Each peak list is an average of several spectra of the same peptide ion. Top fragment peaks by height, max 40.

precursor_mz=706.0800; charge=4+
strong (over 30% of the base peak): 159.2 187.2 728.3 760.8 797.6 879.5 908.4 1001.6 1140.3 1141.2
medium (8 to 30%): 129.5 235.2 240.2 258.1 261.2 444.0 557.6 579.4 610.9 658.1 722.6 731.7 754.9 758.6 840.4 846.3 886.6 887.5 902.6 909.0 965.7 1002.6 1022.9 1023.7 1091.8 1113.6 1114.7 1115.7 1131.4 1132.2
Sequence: VSVEQPHDNDQEEAELDQNNRINK
How sure: 99%
Modified residues: none | Formula: C114H181N37O47 | Theoretical neutral mass: 2820.2911 Da | Explained intensity: 64% | Order taken from the database: V1-S2, V3-Q5, N9-E12, A14-E15, N19-I22, N23-K24
Marked peaks: y(2) (261.2), y(6) (758.6), y(7) (886.6), y(7)(2+) (444.0), y(8) (1001.6), y(9) (1114.7), y(11)(2+) (658.1), y(12)(2+) (722.6), y(16)(2+) (965.7), y(17)(2+) (1022.9), y(18)(2+) (1091.8), y(18)(3+) (728.3), y(19)(2+) (1140.3), y(19)(3+) (760.8), y(22)(3+) (879.5), b(2) (187.2), a(2) (159.2), a(3) (258.1), y(15)(2+) or y(23)(3+) (908.4), y(7)+i (887.5), y(8)+i (1002.6), y(9)+i (1115.7)

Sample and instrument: Organism(s): Zea mays. Fragmented by HCD. The fragment scans are low resolution (about ±0.5 m/z).